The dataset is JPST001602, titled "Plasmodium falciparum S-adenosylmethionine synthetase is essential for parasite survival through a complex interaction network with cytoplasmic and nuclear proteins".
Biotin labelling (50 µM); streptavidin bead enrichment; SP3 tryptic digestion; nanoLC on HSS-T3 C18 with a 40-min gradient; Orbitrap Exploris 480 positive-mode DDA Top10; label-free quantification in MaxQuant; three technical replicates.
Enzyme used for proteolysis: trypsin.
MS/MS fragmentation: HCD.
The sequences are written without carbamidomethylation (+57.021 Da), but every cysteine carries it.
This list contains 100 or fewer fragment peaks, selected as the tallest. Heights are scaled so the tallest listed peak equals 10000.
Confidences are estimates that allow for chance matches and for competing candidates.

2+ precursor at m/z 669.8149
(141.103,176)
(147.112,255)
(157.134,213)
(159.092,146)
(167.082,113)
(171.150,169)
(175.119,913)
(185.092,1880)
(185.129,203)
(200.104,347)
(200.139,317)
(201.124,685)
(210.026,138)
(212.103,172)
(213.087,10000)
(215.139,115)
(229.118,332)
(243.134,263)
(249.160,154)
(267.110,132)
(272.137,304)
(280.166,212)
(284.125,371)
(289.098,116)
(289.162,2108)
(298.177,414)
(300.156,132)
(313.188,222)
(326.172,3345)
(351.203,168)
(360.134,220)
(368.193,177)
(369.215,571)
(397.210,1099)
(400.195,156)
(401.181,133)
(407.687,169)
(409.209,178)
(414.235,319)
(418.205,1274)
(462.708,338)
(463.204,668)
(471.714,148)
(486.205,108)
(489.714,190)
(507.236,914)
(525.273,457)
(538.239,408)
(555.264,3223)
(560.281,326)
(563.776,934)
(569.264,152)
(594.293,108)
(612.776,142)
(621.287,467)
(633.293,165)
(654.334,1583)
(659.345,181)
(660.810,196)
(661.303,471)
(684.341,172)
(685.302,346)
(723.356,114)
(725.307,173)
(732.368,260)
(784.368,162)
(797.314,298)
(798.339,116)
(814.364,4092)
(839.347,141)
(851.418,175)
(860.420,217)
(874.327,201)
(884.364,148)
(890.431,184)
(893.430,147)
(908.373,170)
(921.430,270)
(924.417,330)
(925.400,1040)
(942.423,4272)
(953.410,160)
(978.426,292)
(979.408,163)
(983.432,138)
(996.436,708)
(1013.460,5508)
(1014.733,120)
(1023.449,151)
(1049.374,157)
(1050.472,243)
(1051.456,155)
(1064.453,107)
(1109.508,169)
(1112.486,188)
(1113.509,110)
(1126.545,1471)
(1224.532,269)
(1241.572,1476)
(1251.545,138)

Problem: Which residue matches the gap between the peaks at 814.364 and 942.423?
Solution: The peaks are 128.059 apart, matching glutamine (Q) with residue mass 128.059.

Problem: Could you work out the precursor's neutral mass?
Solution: Mass (neutral) 1337.615 Da, computed as (m/z − 1.00728) × 2.

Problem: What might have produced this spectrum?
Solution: PDIAQCVHENR, probability 99%

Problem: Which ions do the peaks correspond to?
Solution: {"213.087": "b2", "1013.460": "y8", "942.423": "y7", "814.364": "y6", "326.172": "b3", "555.264": "y4", "289.162": "y2", "185.092": "a2", "654.334": "y5", "1241.572": "y10", "1126.545": "y9", "418.205": "y3", "397.210": "b4", "925.400": "y7-NH3", "563.776": "y9++", "507.236": "y8++", "175.119": "y1", "996.436": "y8-NH3", "201.124": "internal DI-CO", "463.204": "y7-NH3++", "369.215": "a4", "661.303": "precursor-NH3++", "621.287": "y10++", "525.273": "b5", "298.177": "a3", "538.239": "y4-NH3", "200.104": "internal AQ", "685.302": "b6", "462.708": "y7-H2O++", "229.118": "internal DI", "924.417": "y7-H2O", "272.137": "y2-NH3", "921.430": "b8", "1050.472": "b9", "313.188": "internal IAQ", "360.134": "internal AQC", "157.134": "internal IA-CO", "185.129": "internal IA", "660.810": "precursor-H2O++", "407.687": "y6++", "784.368": "b7", "400.195": "y3-H2O", "471.714": "y7++", "893.430": "a8", "612.776": "y10-NH3++", "401.181": "y3-NH3", "267.110": "internal HE", "300.156": "internal DIA", "289.098": "internal QC"}

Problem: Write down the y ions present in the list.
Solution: y1, y2, y3, y4, y5, y6, y7, y8, y9 and y10.

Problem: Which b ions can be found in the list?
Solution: b2, b3, b4, b5, b6, b7, b8 and b9.

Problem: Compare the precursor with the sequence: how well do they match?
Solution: Theory gives m/z 669.8146; the error is then +0.5 ppm.

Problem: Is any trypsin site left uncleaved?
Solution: None were missed.